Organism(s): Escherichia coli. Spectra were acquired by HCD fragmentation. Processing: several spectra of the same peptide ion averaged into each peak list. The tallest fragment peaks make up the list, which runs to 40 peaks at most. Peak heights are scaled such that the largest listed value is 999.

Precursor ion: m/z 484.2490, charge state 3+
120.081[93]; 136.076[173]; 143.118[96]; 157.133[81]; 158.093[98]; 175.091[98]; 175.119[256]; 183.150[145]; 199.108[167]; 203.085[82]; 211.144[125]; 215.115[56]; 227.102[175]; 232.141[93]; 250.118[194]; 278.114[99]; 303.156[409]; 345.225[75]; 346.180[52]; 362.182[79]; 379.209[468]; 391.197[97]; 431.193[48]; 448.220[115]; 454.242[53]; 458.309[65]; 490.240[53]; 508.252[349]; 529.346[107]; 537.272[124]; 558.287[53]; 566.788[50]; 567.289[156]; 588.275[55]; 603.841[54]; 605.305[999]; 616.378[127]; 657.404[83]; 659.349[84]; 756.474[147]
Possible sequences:
* NYLGIDGIPEFGR	high
* NYLGIDGLPEFGR	very low
Mods: none
Chemical formula: C66H99N17O20
Matched intensity: 73%
Bonds covered: 8 of 12
Identified fragments under the best match:
- 120.081: imm(F)
- 136.076: imm(Y)
- 158.093: y1-NH3
- 175.119: y1
- 183.150: internal-IP-CO
- 199.108: internal-PE-CO
- 211.144: internal-IP
- 215.115: y2-NH3
- 227.102: internal-PE
- 232.141: y2
- 250.118: a2
- 278.114: b2
- 303.156: y5^2+
- 362.182: y3-NH3
- 379.209: y3
- 391.197: b3
- 431.193: b4-NH3
- 448.220: b4
- 490.240: y4-H2O
- 508.252: y4
- 588.275: y5-NH3
- 605.305: y5